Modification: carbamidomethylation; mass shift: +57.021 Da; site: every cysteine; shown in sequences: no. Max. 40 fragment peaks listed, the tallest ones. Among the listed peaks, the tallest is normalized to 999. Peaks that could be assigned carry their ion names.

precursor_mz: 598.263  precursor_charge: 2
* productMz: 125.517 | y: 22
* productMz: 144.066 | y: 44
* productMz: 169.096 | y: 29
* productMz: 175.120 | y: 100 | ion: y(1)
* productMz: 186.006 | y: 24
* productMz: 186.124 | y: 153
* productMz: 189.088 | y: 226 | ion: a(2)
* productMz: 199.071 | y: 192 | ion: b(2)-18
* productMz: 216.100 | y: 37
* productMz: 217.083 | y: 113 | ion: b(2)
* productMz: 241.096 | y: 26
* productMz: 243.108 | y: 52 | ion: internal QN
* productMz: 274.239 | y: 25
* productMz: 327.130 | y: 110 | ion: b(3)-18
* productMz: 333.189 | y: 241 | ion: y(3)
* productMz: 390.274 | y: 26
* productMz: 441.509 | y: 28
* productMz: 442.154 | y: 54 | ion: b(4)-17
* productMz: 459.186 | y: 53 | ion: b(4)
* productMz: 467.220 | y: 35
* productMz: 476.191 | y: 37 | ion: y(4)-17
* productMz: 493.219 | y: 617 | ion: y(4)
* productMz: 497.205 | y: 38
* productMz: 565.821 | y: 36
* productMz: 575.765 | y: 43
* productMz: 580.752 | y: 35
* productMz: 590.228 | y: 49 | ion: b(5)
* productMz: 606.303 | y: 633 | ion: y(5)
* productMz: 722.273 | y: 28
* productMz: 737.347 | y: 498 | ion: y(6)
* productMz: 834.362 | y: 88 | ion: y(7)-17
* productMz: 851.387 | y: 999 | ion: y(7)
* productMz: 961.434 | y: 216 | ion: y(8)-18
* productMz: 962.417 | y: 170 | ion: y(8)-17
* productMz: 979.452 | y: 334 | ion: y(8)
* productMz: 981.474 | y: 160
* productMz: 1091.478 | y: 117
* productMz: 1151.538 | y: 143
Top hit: DTQNMICGTR
Est. probability: 99%
Mods: only the fixed ones
Molecular formula: C45H78N16O18S2
Calculated mass: 1194.5121 Da
Backbone bonds with an ion: 7 of 9
From protein: NPC intracellular cholesterol transporter 1 isoform X1 (LOC113497190, A0A7E5VWB4)
Species: Trichoplusia ni
Precursor neutral mass: 1194.511 Da
Order taken from the database: D1-T2, G8-T9

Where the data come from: Organisms in this study: Spodoptera frugiperda and Trichoplusia ni. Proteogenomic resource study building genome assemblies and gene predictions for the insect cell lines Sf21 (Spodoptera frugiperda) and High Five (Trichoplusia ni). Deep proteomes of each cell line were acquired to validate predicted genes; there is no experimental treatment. Recorded for this sample: strain: High Five; material: cells; extract: tryptic peptides, high pH reversed-phase prefractionated; method: MaxQuant Andromeda peak list, HCD FTMS. The sample was digested using trypsin. Note that fragments of known charge are reported as if singly charged.